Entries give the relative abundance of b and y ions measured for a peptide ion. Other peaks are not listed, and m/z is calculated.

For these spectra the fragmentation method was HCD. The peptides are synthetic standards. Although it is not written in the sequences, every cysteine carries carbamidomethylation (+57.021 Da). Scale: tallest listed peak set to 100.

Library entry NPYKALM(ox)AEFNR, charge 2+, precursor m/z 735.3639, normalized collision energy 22
-----
175.119 | 17% [y(1)]
212.103 | 14% [b(2)]
289.162 | 14% [y(2)]
375.166 | 43% [b(3)]
436.230 | 20% [y(3)]
503.261 | 43% [b(4)]
548.284 | 25% [y(9)^2]
565.273 | 17% [y(4)]
574.298 | 28% [b(5)]
629.816 | 89% [y(10)^2]
636.310 | 30% [y(5)]
678.342 | 73% [y(11)^2]
687.382 | 30% [b(6)]
783.345 | 37% [y(6)]
834.418 | 12% [b(7)]
896.429 | 47% [y(7)]
905.455 | 8% [b(8)]
967.467 | 100% [y(8)]
1034.498 | 14% [b(9)]
1095.562 | 46% [y(9)]
1181.566 | 6% [b(10)]
1258.625 | 12% [y(10)]
1295.609 | 7% [b(11)]
-----

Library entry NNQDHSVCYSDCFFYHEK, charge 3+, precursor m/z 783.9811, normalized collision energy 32
-----
147.113 | 52% [y(1)]
229.093 | 14% [b(2)]
276.155 | 17% [y(2)]
398.173 | 10% [b(7)^2]
413.214 | 94% [y(3)]
478.188 | 13% [b(8)^2]
515.726 | 19% [y(7)^2]
576.278 | 76% [y(4)]
696.270 | 13% [b(6)]
723.346 | 100% [y(5)]
778.303 | 53% [y(11)^2]
795.338 | 41% [b(7)]
870.414 | 88% [y(6)]
955.369 | 66% [b(8)]
1030.445 | 83% [y(7)]
1118.432 | 19% [b(9)]
1145.472 | 60% [y(8)]
1232.504 | 81% [y(9)]
-----

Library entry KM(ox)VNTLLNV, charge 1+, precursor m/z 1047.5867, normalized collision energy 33
-----
232.129 | 28% [y(2)]
276.138 | 47% [b(2)]
345.213 | 18% [y(3)]
375.206 | 67% [b(3)]
458.297 | 7% [y(4)]
489.249 | 39% [b(4)]
590.297 | 46% [b(5)]
673.388 | 11% [y(6)]
703.381 | 100% [b(6)]
816.465 | 75% [b(7)]
930.508 | 28% [b(8)]
-----

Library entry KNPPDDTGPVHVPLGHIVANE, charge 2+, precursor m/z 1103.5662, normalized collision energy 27
-----
243.145 | 2% [b(2)]
262.103 | 1% [y(2)]
340.198 | 1% [b(3)]
545.293 | 1% [y(5)]
552.278 | 5% [b(5)]
667.305 | 8% [b(6)]
682.352 | 3% [y(6)]
739.373 | 3% [y(7)]
768.352 | 1% [b(7)]
825.374 | 1% [b(8)]
831.423 | 7% [b(16)^2]
852.457 | 3% [y(8)]
887.965 | 15% [b(17)^2]
933.971 | 2% [y(18)^2]
937.500 | 19% [b(18)^2]
949.510 | 26% [y(9)]
973.018 | 12% [b(19)^2]
982.497 | 100% [y(19)^2]
1021.495 | 3% [b(10)]
1030.040 | 9% [b(20)^2]
1039.519 | 12% [y(20)^2]
1048.579 | 4% [y(10)]
1158.554 | 4% [b(11)]
1185.637 | 2% [y(11)]
1257.622 | 11% [b(12)]
-----

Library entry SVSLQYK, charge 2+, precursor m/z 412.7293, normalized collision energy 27
-----
147.113 | 2% [y(1)]
187.108 | 21% [b(2)]
274.140 | 2% [b(3)]
310.176 | 14% [y(2)]
369.213 | 1% [y(6)^2]
438.235 | 7% [y(3)]
551.319 | 5% [y(4)]
638.351 | 100% [y(5)]
737.419 | 2% [y(6)]
-----

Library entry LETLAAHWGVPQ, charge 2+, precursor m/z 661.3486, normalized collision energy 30
-----
147.076 | 16% [y(1)]
243.134 | 9% [b(2)]
244.129 | 100% [y(2)]
344.182 | 3% [b(3)]
723.357 | 1% [y(6)]
736.399 | 7% [b(7)]
794.394 | 2% [y(7)]
865.432 | 3% [y(8)]
922.478 | 5% [b(8)]
978.516 | 2% [y(9)]
979.500 | 13% [b(9)]
1078.568 | 30% [b(10)]
1079.563 | 20% [y(10)]
-----

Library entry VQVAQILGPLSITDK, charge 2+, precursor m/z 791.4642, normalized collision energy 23
-----
147.113 | 3% [y(1)]
228.134 | 44% [b(2)]
327.203 | 23% [b(3)]
363.187 | 18% [y(3)]
398.240 | 20% [b(4)]
526.298 | 15% [b(5)]
639.382 | 36% [b(6)]
677.901 | 8% [y(13)^2]
752.466 | 44% [b(7)]
773.440 | 26% [y(7)]
809.488 | 16% [b(8)]
830.462 | 100% [y(8)]
943.546 | 67% [y(9)]
1056.630 | 23% [y(10)]
1184.688 | 23% [y(11)]
1255.726 | 25% [y(12)]
1354.794 | 28% [y(13)]
-----